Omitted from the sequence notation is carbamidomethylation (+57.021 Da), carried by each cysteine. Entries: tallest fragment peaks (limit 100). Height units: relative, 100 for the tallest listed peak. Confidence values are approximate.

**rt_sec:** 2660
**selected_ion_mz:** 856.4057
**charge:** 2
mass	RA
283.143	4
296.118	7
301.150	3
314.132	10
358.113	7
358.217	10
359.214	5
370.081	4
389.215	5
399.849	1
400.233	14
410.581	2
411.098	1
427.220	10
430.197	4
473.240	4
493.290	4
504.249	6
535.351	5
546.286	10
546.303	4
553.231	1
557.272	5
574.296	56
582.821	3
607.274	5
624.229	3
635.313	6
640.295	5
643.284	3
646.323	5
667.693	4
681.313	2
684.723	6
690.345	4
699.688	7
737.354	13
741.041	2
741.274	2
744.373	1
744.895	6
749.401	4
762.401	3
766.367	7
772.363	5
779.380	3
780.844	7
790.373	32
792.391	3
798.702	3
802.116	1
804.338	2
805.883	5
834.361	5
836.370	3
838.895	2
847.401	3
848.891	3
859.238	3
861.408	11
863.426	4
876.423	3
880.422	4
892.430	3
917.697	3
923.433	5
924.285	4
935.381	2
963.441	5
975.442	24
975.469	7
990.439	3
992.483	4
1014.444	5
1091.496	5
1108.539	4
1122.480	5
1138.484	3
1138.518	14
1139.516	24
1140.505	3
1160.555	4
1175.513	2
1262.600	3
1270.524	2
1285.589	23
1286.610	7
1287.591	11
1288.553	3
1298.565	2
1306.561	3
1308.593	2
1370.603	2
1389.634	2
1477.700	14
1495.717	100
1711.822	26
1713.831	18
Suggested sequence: TDPIFYNAGQTDANGK, probability 0.99
Calculated mass: 1710.7849 Da
Bond coverage: 10 of 15
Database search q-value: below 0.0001
Source protein: TonB-dependent transporter Oar-like beta-barrel domain-containing protein (Fjoh_3920, A5FCY5)
Protein positions: 307-322
Stretches of unproven order: G9-T11, A13-K16
Ion assignments: 389.215 -> y4+ | 504.249 -> y5+ | 790.373 -> y8+ | 861.408 -> y9+ | 975.442 -> y10+ | 1138.518 -> y11+ | 1285.589 -> y12+ | 643.284 -> y12++ | 1495.717 -> y14+ | 805.883 -> y15++ | 314.132 -> b3+ | 427.220 -> b4+ | 574.296 -> b5+ | 737.354 -> b6+ | 301.150 -> y3-NH3+ | 772.363 -> y8-H2O+ | 1477.700 -> y14-H2O+ | 834.361 -> b7-NH3+ | 1306.561 -> b12-NH3+ | 847.401 -> p-H2O++ | 473.240 -> internal-DPIF

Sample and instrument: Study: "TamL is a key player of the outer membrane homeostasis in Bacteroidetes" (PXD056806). The sample was sourced from Flavobacterium johnsoniae. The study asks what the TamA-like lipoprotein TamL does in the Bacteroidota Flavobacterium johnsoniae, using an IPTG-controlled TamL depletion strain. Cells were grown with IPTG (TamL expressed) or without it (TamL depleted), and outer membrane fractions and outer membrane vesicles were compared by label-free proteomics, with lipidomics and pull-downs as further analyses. Conditions of this sample: medium: CYE medium. enzyme=trypsin. For these measurements the instrument was timsTOF Pro.